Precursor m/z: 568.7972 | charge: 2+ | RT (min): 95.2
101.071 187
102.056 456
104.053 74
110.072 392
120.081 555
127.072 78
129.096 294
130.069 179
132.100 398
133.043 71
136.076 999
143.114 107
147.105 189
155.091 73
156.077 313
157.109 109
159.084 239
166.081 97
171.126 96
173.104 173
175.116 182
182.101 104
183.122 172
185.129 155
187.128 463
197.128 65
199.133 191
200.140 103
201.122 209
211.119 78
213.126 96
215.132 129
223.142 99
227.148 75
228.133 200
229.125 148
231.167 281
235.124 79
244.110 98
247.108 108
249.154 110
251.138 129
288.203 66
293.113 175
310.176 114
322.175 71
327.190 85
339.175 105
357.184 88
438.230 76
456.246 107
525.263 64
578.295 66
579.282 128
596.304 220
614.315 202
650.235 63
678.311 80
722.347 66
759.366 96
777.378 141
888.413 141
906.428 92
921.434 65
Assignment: QVVESAYEVI - very high, 99%
Formula: C51H81N11O18 | Theoretical neutral mass: 1135.5761 Da | Precursor error: +3.3 ppm | Intensity explained: 36% | Bond coverage: 6 of 9 | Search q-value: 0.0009 | Protein match: L-lactate dehydrogenase A chain (LDHA, P00338) | Taxon: Homo sapiens | Neutral mass: 1135.580 Da | Order not shown by the fragments: Q1-V2, V3-E4, S5-A6
Assignments: {"132.100": "y1", "231.167": "y2", "228.133": "b2", "456.246": "b4", "614.315": "b6", "777.378": "b7", "906.428": "b8", "310.176": "b3-NH3", "438.230": "b4-H2O", "525.263": "b5-H2O", "596.304": "b6-H2O", "759.366": "b7-H2O", "888.413": "b8-H2O", "101.071": "a1", "200.140": "a2", "102.056": "imm. E", "136.076": "imm. Y"}

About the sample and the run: Source species: Homo sapiens. Protein cleavage by trypsin. The instrument used was Q Exactive.